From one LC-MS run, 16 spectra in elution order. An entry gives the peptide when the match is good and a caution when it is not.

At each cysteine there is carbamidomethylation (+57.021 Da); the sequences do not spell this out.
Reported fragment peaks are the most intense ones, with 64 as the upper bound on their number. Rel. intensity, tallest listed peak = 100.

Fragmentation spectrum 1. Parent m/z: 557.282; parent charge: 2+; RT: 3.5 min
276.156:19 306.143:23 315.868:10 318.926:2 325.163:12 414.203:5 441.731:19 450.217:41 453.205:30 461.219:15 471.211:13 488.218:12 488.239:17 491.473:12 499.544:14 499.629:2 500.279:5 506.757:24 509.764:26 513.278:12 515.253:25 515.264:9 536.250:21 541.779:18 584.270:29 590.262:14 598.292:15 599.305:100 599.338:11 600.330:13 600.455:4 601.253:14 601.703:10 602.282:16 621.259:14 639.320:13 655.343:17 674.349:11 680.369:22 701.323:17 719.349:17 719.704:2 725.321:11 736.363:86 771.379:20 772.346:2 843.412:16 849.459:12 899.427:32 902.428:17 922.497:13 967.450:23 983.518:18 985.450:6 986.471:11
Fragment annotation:
276.16  y2
450.22  y7++
453.21  internal-SVHE
461.22  internal-HSVH
506.76  y8++
515.25  b4
584.27  b5-H2O
599.31  y5
602.28  b5
736.36  y6
899.43  y7
967.45  b8
Sequences that fit:
1. TLYHSVHEK 98%
Calculated monoisotopic mass: 1112.5615 Da
Intensity explained: 44%

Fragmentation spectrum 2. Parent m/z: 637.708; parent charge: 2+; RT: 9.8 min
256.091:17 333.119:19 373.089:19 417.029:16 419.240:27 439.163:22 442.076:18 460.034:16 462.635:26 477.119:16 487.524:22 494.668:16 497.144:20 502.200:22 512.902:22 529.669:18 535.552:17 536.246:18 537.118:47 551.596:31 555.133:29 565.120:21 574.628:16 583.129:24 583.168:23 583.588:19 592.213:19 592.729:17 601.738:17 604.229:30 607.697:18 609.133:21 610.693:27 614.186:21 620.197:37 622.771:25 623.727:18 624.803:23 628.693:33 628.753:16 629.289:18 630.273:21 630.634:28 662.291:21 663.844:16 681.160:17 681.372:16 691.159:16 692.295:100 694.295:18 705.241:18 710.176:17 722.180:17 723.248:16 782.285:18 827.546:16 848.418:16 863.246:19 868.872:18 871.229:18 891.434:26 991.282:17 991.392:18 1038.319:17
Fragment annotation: none
Sequences that fit: none found

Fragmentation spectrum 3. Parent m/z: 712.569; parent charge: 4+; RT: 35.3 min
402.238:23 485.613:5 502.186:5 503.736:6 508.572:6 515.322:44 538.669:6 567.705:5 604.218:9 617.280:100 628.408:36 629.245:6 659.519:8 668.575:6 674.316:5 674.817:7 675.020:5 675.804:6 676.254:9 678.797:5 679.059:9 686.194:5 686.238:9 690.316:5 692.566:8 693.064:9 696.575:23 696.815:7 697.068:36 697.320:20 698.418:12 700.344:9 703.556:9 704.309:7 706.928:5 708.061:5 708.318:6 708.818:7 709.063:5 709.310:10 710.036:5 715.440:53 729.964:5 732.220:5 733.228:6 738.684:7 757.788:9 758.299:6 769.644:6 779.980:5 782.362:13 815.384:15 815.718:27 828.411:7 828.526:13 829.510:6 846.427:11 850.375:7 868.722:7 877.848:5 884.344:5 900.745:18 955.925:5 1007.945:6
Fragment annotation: none
Sequences that fit: no peptide assigned

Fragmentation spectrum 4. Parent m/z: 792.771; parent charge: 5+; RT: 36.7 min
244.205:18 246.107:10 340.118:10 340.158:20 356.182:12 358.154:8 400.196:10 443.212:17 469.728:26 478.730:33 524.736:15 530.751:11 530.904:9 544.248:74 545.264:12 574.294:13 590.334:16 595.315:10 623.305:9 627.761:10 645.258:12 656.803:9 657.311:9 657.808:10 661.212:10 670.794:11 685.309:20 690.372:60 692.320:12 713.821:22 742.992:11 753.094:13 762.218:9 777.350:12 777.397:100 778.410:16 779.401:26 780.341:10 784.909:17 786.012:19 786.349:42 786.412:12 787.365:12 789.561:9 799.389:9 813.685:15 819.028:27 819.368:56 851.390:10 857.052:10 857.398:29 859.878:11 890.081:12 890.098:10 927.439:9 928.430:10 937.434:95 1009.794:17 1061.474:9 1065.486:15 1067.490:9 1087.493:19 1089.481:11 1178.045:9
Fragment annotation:
340.16  internal-PQN
524.74  y9-NH3++
544.25  b10++
656.80  b12++
690.37  y6
713.82  b13++
742.99  b20+++
777.40  y7
786.01  b21+++
786.35  b14-H2O++
819.03  b22+++
819.37  b22+++ M+1
851.39  b8-H2O
927.44  y16-NH3++
937.43  y8
1065.49  y9
1087.49  b10
Sequences that fit:
1. GTRCIHSGAM[Oxidation]PQNYQDSLGHEVIVNNQCSTNSLQK 80%

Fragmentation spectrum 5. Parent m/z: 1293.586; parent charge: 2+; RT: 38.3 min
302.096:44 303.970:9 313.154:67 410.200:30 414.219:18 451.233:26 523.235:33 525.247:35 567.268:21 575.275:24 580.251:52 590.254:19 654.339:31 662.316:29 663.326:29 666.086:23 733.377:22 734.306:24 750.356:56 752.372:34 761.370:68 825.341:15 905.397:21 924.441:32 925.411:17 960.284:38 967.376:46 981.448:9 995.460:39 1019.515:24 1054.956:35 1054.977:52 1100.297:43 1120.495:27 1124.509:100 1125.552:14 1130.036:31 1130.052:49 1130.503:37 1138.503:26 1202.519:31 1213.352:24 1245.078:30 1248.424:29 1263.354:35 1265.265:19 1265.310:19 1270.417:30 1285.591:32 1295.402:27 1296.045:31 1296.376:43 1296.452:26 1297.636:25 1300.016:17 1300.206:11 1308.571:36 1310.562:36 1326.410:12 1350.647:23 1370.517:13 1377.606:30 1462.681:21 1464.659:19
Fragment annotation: none
Sequences that fit: not identified

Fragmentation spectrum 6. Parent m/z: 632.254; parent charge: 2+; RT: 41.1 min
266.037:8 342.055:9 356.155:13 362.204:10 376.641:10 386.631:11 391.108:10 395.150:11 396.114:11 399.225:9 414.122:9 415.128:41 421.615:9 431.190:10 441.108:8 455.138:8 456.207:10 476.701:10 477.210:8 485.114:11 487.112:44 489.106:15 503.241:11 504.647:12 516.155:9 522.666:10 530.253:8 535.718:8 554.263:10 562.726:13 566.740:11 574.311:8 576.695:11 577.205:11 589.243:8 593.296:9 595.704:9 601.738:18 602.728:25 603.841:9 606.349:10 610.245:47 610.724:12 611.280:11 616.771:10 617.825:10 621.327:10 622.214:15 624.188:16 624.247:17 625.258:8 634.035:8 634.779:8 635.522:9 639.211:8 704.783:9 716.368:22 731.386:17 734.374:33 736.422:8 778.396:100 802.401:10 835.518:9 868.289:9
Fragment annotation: none
Sequences that fit: unidentified

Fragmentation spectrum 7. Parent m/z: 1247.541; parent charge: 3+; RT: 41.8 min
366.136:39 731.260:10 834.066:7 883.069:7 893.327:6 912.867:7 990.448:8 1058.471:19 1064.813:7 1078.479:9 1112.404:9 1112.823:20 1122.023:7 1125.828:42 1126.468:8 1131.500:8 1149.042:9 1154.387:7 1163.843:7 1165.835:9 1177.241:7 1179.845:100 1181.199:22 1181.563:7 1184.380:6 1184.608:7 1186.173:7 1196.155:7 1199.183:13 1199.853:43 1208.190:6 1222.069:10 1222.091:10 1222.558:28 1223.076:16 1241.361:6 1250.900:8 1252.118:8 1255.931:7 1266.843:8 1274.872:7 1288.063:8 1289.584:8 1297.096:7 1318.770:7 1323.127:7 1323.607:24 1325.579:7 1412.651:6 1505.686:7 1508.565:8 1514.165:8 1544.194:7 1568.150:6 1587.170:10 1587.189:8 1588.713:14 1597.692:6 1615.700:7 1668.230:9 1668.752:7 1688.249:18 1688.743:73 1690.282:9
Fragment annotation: none
Sequences that fit: no peptide assigned

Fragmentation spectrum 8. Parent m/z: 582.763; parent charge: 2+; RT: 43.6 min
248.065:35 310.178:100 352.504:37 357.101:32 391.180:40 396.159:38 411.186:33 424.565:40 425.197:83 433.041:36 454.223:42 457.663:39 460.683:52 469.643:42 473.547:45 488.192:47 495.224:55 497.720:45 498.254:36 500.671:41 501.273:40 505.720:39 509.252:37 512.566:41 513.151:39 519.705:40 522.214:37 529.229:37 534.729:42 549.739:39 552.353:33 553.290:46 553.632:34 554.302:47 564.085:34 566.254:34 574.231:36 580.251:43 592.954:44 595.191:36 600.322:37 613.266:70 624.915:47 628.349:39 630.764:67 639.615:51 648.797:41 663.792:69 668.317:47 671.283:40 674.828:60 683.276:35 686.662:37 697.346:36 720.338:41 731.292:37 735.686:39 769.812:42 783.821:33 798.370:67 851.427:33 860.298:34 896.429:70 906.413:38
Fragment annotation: none
Sequences that fit: none found

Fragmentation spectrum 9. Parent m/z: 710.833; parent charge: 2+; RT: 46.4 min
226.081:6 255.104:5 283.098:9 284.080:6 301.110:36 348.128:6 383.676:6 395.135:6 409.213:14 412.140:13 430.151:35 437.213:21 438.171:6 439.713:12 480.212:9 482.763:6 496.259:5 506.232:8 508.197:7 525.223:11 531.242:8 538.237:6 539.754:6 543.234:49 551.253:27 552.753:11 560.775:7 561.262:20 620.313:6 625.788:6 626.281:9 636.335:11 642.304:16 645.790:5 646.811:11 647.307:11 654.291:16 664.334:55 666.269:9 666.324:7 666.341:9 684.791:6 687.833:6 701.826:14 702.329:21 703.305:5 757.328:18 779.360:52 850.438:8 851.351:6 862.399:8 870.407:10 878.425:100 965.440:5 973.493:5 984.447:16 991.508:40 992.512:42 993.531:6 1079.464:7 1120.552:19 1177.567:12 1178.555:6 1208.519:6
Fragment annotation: none
Sequences that fit: no peptide assigned

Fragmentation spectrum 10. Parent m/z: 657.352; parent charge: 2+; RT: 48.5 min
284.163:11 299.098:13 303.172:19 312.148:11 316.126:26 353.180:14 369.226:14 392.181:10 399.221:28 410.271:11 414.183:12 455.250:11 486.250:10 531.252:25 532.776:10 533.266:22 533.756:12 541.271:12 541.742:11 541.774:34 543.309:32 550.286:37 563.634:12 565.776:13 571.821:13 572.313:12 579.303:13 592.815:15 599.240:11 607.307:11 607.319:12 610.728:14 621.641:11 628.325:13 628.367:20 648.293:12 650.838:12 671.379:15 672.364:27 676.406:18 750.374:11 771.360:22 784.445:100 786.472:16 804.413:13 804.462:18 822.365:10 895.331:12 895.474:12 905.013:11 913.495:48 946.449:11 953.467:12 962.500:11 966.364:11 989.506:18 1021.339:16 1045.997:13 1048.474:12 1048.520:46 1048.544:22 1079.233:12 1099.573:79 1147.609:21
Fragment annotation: none
Sequences that fit: no confident match

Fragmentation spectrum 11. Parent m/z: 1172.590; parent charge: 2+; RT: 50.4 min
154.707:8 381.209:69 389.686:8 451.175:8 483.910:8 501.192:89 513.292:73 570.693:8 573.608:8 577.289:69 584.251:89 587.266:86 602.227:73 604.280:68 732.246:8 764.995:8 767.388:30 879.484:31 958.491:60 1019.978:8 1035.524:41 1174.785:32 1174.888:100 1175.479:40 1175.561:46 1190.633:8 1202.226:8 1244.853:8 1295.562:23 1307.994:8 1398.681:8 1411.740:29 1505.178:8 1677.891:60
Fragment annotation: none
Sequences that fit: unassigned

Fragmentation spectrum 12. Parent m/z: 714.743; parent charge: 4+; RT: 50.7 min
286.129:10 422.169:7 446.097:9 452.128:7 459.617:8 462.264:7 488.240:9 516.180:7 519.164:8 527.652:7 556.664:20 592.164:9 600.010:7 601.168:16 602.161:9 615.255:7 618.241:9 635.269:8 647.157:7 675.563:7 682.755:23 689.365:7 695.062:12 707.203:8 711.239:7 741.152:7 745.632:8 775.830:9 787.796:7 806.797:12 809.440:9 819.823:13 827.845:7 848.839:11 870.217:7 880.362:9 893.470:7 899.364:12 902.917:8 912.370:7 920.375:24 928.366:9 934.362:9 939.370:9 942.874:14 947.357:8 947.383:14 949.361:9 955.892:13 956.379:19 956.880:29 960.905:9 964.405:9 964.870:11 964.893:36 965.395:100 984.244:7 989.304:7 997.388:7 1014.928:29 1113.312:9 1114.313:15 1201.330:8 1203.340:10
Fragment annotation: none
Sequences that fit: none found

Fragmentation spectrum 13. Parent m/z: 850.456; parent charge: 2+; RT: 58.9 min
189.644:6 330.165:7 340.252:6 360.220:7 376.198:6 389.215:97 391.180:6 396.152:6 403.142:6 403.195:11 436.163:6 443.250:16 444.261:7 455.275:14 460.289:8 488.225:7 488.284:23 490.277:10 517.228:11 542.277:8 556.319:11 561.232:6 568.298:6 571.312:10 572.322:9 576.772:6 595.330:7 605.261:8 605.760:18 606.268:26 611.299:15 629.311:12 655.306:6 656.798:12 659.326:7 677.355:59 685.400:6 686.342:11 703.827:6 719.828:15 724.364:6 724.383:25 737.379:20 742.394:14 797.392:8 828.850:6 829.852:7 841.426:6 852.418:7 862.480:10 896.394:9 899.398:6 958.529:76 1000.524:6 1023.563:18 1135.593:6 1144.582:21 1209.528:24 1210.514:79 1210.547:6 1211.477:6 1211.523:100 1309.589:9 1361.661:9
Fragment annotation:
330.17  internal-IDT
340.25  b3
403.14  internal-DTGE
677.36  y5
724.38  b7-H2O
737.38  y13++
742.39  b7
958.53  y8
1023.56  b10
1144.58  y10
Sequences that fit:
1. ILIDTGEPAIPEYIR 75%

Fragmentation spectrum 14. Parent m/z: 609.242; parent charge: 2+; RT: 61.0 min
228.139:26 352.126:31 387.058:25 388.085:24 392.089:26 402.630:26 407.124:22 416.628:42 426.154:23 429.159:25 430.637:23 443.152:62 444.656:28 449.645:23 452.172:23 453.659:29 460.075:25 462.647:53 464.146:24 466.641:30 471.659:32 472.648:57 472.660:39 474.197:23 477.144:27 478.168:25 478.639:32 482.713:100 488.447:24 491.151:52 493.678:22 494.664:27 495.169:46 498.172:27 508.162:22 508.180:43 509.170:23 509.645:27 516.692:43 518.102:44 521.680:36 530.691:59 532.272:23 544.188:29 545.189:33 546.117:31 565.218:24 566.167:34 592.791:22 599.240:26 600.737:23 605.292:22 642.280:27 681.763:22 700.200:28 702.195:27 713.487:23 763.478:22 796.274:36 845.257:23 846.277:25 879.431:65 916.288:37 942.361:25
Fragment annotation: none
Sequences that fit: no confident match

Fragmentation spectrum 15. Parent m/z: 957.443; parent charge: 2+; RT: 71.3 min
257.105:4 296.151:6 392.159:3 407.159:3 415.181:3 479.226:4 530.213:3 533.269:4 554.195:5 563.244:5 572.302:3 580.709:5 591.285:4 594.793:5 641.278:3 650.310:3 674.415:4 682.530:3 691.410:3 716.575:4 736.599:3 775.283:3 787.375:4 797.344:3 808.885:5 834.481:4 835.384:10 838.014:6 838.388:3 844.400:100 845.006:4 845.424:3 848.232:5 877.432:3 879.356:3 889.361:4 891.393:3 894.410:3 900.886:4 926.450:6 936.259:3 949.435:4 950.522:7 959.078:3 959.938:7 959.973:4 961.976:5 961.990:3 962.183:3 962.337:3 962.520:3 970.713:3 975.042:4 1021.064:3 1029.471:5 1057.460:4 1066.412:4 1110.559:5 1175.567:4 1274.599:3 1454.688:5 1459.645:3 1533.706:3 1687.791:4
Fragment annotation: none
Sequences that fit: unassigned

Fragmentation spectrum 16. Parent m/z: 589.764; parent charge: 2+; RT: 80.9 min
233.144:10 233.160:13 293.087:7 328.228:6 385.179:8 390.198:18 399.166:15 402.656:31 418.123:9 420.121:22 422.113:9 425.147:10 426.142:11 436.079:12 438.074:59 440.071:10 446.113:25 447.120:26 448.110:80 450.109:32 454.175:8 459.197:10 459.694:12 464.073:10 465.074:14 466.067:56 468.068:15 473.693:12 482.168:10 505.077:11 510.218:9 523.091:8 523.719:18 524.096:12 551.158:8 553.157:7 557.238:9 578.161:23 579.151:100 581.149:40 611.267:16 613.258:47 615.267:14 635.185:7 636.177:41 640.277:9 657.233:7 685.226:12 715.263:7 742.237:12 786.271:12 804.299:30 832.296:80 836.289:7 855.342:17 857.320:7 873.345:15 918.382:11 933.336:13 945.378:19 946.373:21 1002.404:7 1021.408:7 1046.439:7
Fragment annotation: none
Sequences that fit: unidentified

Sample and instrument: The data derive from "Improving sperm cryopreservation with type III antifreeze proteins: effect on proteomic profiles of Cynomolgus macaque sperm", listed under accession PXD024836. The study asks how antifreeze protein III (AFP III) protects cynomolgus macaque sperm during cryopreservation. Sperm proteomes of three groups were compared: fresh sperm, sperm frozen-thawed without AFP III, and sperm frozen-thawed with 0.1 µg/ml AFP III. Experimental condition: organism: Macaca fascicularis; material: sperm. The digestion used trypsin. Instrument = timsTOF Pro.